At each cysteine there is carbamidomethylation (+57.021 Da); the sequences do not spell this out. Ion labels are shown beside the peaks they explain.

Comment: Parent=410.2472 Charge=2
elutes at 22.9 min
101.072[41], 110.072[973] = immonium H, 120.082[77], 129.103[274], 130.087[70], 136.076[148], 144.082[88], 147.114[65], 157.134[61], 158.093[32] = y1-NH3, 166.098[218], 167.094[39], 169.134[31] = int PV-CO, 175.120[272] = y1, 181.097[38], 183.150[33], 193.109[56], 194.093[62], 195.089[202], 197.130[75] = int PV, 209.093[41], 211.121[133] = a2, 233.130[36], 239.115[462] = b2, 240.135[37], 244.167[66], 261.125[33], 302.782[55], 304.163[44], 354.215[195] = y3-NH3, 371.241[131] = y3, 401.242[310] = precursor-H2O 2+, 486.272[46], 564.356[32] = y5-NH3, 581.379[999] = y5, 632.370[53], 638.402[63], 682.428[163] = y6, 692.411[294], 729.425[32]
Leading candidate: HTPLPVR, probability 0.98
Mods: none; Theoretical neutral mass: 818.4763 Da; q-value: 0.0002; Observed mass: 818.480 Da; Stretches of unproven order: P3-L4, P5-V6

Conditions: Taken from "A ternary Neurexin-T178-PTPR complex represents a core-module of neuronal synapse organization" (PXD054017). The study covers Mus musculus and Rattus norvegicus. Digestion protease: trypsin. Which fragmentation method? HCD.